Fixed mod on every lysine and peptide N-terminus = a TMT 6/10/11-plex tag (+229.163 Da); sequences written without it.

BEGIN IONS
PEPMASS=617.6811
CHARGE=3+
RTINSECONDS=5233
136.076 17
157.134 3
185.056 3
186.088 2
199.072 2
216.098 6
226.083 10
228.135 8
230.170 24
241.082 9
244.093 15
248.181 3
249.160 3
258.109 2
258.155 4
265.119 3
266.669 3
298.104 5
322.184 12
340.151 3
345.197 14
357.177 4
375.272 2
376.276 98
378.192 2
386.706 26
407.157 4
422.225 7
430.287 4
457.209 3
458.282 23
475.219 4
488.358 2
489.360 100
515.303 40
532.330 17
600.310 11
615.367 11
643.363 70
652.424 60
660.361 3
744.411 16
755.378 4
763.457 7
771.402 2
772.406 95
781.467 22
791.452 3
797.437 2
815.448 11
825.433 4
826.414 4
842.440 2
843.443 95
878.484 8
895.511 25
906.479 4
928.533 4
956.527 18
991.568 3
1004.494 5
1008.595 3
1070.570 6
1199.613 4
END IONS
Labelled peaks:
136.076 imm Y
186.088 GQ internal
216.098 NE-CO internal
226.083 NE-H2O internal
228.135 LN internal
230.170 intact tag
244.093 NE internal
258.109 QE internal
345.197 b1
357.177 LNE internal
376.276 y1
407.157 NEY internal
430.287 a2
458.282 b2
489.360 y2
515.303 b3
615.367 a4
643.363 b4
652.424 y3
660.361 y9-NH3++
744.411 a5
755.378 b5-NH3
763.457 y4-H2O
772.406 b5
781.467 y4
815.448 a6
825.433 b6-H2O
826.414 b6-NH3
843.443 b6
878.484 y5-NH3
895.511 y5
928.533 a7
956.527 b7
991.568 y6-NH3
1008.595 y6
1070.570 b8
1199.613 b9
Ranking:
1. DLGQEALNEYLK (near certain, 99%)
Modified residues: only the fixed ones
Formula: C77[13C]8H137N17[15N]2O26
Calculated monoisotopic mass: 1850.0191 Da
Backbone bonds with an ion: 11 of 11

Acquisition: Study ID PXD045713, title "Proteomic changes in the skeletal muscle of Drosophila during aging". Sample origin: Drosophila melanogaster. The sample was digested using trypsin. Fragmentation: HCD; instrument: Orbitrap Fusion.